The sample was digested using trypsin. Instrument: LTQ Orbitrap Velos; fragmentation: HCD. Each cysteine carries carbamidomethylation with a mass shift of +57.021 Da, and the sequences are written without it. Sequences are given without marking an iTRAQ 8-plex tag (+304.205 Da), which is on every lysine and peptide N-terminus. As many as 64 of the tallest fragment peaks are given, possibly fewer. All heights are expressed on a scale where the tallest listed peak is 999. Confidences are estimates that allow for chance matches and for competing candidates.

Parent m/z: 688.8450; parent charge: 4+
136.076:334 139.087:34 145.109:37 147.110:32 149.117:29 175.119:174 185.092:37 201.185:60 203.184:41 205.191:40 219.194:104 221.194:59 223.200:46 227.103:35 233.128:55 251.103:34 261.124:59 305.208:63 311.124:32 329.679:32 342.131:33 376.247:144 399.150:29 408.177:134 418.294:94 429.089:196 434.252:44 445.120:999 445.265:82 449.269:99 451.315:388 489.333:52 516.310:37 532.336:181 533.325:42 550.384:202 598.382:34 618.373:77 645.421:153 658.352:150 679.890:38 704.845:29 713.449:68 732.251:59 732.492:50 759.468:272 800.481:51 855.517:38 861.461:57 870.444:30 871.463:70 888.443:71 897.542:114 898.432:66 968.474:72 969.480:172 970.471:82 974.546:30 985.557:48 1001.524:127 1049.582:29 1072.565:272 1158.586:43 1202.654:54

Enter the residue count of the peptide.
It has 19 residues.

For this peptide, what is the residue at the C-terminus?
Lysine, written K.

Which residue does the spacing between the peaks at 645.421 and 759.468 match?
The match is asparagine (N): gap 114.047, residue mass 114.043.

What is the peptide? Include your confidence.
LNINPEDGM[+15.9949]ADYSDPSYVK (confidence 99%)

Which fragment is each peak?
| m/z | ion |
|---|---|
| 136.08 | immonium Y |
| 305.21 | cleaved tag |
| 342.13 | int PED |
| 399.15 | int PEDG |
| 418.29 | b1+ |
| 449.27 | y5++ |
| 451.32 | y1+ |
| 532.34 | b2+ |
| 550.38 | y2+ |
| 645.42 | b3+ |
| 713.45 | y3+ |
| 759.47 | b4+ |
| 800.48 | y4+ |
| 897.54 | y5+ |
| 985.56 | b6+ |

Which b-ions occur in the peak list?
b1, b2, b3, b4 and b6.

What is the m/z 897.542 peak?
m/z 897.542, ion y5+, the last 5 residues (PSYVK), charge 1+.

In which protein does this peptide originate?
Cell division cycle 5-like protein (Cdc5l, O08837, Rattus norvegicus), residues 448 to 466.

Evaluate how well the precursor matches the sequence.
Calc. m/z 688.8453, error -0.5 ppm.